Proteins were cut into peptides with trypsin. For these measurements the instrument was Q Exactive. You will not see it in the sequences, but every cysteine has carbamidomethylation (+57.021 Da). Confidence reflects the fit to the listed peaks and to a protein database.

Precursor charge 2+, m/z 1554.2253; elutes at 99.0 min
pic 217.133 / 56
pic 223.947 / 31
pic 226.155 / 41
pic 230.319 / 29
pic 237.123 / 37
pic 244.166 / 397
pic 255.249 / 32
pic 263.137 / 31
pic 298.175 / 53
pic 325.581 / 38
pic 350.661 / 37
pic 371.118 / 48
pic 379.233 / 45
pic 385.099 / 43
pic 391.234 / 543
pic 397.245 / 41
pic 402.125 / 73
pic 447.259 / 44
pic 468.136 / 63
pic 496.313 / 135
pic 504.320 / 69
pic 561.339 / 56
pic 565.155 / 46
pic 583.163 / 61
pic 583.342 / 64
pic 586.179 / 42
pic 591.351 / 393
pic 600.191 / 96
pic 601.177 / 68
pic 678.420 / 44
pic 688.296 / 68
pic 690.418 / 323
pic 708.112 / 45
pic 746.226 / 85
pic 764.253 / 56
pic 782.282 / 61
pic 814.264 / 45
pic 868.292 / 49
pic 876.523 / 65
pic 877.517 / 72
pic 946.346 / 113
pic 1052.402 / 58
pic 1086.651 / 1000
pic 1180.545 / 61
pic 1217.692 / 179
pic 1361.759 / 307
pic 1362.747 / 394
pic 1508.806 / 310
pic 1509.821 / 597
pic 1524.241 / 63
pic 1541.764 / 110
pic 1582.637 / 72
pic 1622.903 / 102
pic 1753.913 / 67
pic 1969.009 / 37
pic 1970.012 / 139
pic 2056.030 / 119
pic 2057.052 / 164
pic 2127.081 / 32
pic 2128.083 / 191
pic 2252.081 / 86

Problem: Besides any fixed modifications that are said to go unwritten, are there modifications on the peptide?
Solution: No modification to report.

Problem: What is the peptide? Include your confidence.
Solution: DNGDDTYSLASSEMIFGSMPLSVVSIFPK
Match confidence: 90%
Alternative assignments: none

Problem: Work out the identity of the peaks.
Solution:
226.16 y2-H2O
244.17 y2
298.18 internal-PLS
385.10 b4-NH3
391.23 y3
397.25 internal-PLSV
402.13 b4
447.26 internal-VSIF
496.31 internal-PLSVV
504.32 y4
583.34 internal-PLSVVS
591.35 y5
600.19 b6-H2O
601.18 b6-NH3
690.42 y6
868.29 b8
876.52 y8
1052.40 b10
1086.65 y10
1217.69 y11
1361.76 y13
1508.81 y14
1582.64 b15-NH3
1969.01 y18
2056.03 y19
2127.08 y20

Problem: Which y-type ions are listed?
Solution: y2, y3, y4, y5, y6, y8, y10, y11, y13, y14, y18, y19 and y20.

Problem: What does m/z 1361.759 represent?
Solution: m/z 1361.759, ion y13, the last 13 residues (GSMPLSVVSIFPK), charge 1+.